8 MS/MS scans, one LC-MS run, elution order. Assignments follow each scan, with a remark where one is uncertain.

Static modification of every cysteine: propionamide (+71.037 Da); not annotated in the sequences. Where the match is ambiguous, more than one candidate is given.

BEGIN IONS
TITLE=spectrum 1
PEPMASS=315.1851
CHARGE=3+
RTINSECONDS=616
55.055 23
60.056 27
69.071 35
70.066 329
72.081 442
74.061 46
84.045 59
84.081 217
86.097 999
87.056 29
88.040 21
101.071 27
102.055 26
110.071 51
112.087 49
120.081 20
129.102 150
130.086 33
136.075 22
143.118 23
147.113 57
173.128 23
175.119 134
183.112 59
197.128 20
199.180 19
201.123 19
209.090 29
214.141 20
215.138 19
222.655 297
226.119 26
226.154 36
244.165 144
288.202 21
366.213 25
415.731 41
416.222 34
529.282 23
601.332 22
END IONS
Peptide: LGGGLGGTRR (possible); or VNKPPYPK selected as M+1 (unlikely)
Peak labels under the best match:
  175.12 y1 +R
  415.73 y9(2+)
  529.28 y5-NH3
  143.12 a2
  74.06 immonium T
  86.10 immonium L/I
  112.09 immonium R-NH3

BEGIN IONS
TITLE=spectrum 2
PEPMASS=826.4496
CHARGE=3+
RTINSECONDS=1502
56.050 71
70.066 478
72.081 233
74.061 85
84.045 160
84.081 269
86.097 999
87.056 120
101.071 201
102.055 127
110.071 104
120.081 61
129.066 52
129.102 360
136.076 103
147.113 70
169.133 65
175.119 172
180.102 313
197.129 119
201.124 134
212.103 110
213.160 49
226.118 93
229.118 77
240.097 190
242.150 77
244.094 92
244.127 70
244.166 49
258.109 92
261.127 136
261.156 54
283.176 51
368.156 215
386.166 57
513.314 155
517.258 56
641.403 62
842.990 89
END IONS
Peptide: IM(ox)GPNYTPGKKEDLYLKPIQR (probable)
PTMs: oxidation on M2
Precursor mass error: +4.9 ppm
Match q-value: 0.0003
Taxon: Homo sapiens
Peak labels:
  175.12 y1 +R
  513.31 y4 +PIQ
  641.40 y5 +K
  842.99 y14(2+)
  261.13 b2 +IM(ox)
  197.13 b2-CH4SO
  283.18 internal PGK
  70.07 immonium P
  74.06 immonium T
  84.05 immonium E-H2O
  84.08 immonium K-NH3
  86.10 immonium L/I
  87.06 immonium N
  101.07 immonium Q
  102.06 immonium E
  136.08 immonium Y

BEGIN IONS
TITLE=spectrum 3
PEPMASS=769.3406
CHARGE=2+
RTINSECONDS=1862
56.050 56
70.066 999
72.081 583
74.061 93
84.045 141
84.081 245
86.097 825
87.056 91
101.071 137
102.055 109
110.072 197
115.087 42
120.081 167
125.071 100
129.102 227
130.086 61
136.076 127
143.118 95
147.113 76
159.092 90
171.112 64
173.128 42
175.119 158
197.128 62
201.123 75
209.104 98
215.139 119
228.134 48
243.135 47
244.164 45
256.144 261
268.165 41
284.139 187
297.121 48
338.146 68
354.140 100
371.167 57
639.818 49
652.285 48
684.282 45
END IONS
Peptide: GLPWSCSADEVM(ox)R (probable)
PTMs: oxidation on M12
Precursor mass error: -2.2 ppm
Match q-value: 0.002
Taxon: Homo sapiens
Peak labels:
  175.12 y1 +R
  684.28 y11(2+)
  171.11 b2 +GL
  268.17 b3 +P
  143.12 a2
  256.14 internal PW-CO
  284.14 internal PW
  70.07 immonium P
  72.08 immonium V
  84.05 immonium E-H2O
  86.10 immonium L/I
  102.06 immonium E
  159.09 immonium W

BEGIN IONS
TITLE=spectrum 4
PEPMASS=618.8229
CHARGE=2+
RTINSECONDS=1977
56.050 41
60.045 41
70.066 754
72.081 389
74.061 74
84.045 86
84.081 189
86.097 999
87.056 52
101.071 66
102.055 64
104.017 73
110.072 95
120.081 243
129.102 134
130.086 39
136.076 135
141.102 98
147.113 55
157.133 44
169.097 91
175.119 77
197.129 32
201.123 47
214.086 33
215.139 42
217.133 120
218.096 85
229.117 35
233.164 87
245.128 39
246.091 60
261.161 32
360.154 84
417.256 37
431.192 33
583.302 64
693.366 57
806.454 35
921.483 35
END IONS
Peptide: APFDLFENRK (confident)
PTMs: none
Precursor mass error: +1.1 ppm
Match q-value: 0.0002
Taxon: Homo sapiens
Peak labels:
  147.11 y1 +K
  417.26 y3 +NR
  693.37 y5 +FE
  806.45 y6 +L
  921.48 y7 +D
  583.30 y9(2+) +PF
  169.10 b2 +AP
  431.19 b4 +FD
  129.10 y1-H2O
  130.09 y1-NH3
  141.10 a2
  201.12 internal DL-CO
  217.13 internal PF-CO
  229.12 internal DL
  233.16 internal LF-CO
  245.13 internal PF
  261.16 internal LF
  360.15 internal PFD
  70.07 immonium P
  84.05 immonium E-H2O
  84.08 immonium K-NH3
  86.10 immonium L/I
  87.06 immonium N
  102.06 immonium E
  120.08 immonium F

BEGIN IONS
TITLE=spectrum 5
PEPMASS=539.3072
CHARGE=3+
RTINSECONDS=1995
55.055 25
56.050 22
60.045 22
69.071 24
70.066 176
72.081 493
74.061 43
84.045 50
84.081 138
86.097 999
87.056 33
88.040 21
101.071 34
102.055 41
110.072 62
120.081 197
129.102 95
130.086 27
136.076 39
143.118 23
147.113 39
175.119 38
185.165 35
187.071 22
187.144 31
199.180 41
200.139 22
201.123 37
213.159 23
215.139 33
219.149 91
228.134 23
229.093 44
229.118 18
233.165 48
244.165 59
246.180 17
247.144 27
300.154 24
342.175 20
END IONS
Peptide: ADLINNLGTIAKSGTK (possible)
Peak labels:
  147.11 y1 +K
  74.06 y1(2+)
  187.07 b2 +AD
  300.15 b3 +L
  129.10 y1-H2O
  130.09 y1-NH3
  342.18 internal INN
  60.05 immonium S
  84.08 immonium K-NH3
  86.10 immonium L/I
  87.06 immonium N
  88.04 immonium D

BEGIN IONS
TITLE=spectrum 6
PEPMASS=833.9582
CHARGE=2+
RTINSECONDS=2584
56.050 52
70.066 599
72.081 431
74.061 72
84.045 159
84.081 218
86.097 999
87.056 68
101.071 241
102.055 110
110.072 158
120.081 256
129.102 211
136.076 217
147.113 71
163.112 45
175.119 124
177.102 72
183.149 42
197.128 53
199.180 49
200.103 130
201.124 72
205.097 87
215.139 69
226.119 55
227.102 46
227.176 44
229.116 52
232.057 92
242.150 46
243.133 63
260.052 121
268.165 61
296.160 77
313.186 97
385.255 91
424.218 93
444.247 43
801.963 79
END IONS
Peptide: (pyro)-QLAQIKEM(ox)VELPLR (probable)
PTMs: cyclisation to pyroglutamate on the N-terminus and oxidation on M8
Precursor mass error: -6.3 ppm
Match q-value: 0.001
Taxon: Homo sapiens
Peak labels:
  175.12 y1 +R
  385.26 y3 +PL
  296.16 b3 +(pyro)-QLA
  424.22 b4 +Q
  84.05 a1
  197.13 a2
  268.17 a3
  801.96 precursor-CH4SO(2+)
  200.10 internal AQ
  201.12 internal VE-CO
  215.14 internal EL-CO
  229.12 internal VE
  242.15 internal QI
  243.13 internal EL
  313.19 internal LAQ
  70.07 immonium P
  72.08 immonium V
  84.08 immonium K-NH3
  86.10 immonium L/I
  101.07 immonium Q
  102.06 immonium E

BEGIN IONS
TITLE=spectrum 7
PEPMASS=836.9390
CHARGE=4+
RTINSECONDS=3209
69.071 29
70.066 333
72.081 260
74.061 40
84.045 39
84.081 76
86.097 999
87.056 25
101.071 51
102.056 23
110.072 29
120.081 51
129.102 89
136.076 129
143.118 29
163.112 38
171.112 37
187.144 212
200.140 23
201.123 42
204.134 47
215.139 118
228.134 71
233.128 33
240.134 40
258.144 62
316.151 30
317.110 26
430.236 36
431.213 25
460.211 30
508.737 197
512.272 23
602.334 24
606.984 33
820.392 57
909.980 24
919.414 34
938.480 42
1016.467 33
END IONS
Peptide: TITDVINIGIGGSDLGPLM(ox)VTEALKPYSSGGPR (possible)
Peak labels:
  820.39 y8
  909.98 y17(2+)
  606.98 y17(3+)
  938.48 y18(2+) +G
  215.14 b2 +TI
  431.21 b4 +TD
  512.27 b5-H2O
  74.06 a1
  187.14 a2
  143.12 internal IG-CO
  171.11 internal IG
  200.14 internal IN-CO
  201.12 internal VT
  228.13 internal IN
  316.15 internal TDV
  317.11 internal GGSD
  70.07 immonium P
  72.08 immonium V
  84.05 immonium E-H2O
  84.08 immonium K-NH3
  86.10 immonium L/I
  87.06 immonium N
  102.06 immonium E
  136.08 immonium Y

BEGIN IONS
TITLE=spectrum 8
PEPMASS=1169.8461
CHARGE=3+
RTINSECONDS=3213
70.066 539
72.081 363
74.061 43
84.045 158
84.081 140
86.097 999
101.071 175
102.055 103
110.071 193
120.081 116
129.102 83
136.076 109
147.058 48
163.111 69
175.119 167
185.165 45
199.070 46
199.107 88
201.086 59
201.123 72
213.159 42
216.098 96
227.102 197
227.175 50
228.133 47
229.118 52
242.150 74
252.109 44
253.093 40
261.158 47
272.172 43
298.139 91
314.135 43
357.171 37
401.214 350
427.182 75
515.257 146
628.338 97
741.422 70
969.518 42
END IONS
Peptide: HDDSSDNFCEADDIQSPEAEYVDLLLNPER (possible)
Peak labels:
  175.12 y1 +R
  401.21 y3 +PE
  515.26 y4 +N
  628.34 y5 +L
  741.42 y6 +L
  253.09 b2 +HD
  199.11 internal PE-CO
  201.09 internal EA
  201.12 internal DI-CO
  216.10 internal QS
  227.10 internal PE
  227.18 internal LL
  228.13 internal LN
  229.12 internal DI
  242.15 internal IQ
  298.14 internal PEA
  314.14 internal SPE
  427.18 internal PEAE
  70.07 immonium P
  72.08 immonium V
  84.05 immonium E-H2O
  86.10 immonium L/I
  101.07 immonium Q
  102.06 immonium E
  110.07 immonium H
  120.08 immonium F
  136.08 immonium Y

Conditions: The sample was taken from Homo sapiens. The proteins underwent trypsin digestion. For these measurements the instrument was Q Exactive HF and fragmentation was done by HCD.